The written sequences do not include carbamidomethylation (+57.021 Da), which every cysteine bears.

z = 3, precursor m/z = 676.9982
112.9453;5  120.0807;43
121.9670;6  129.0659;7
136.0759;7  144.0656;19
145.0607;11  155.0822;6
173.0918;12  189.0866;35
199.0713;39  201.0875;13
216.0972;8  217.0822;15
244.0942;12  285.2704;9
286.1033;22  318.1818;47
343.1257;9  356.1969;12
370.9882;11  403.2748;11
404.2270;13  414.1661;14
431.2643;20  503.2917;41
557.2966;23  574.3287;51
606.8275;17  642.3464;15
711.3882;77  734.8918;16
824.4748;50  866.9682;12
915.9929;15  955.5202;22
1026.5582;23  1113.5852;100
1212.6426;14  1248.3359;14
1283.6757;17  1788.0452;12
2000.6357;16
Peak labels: 129.0659 int. GA; 145.0607 int. SG; 173.0918 int. AE-CO; 189.0866 a2; 199.0713 b2-H2O; 201.0875 int. AE; 216.0972 int. SGA; 217.0822 b2; 244.0942 int. EN; 286.1033 b3-H2O; 343.1257 b4-H2O; 356.1969 y7²⁺; 404.2270 y4; 414.1661 b5-H2O; 503.2917 y5; 557.2966 y11²⁺; 574.3287 y6; 606.8275 y12²⁺; 642.3464 y13²⁺; 711.3882 y7; 734.8918 y15²⁺; 824.4748 y8; 955.5202 y9; 1026.5582 y10; 1113.5852 y11; 1212.6426 y12; 1283.6757 y13
Candidate: DTSGAENAAVSAMLHAVAASR
Reliability: 0.99
Cleavages seen: 12 of 20
From protein: Coiled-coil domain-containing protein 97 (CCDC97, Q96F63)
Taxon: Homo sapiens
Precursor neutral mass: 2027.973 Da
Order taken from the database: D1-T2, S3-E6, N7-A8, A18-R21

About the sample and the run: The sample analysed here came from Homo sapiens. Fragmentation: HCD.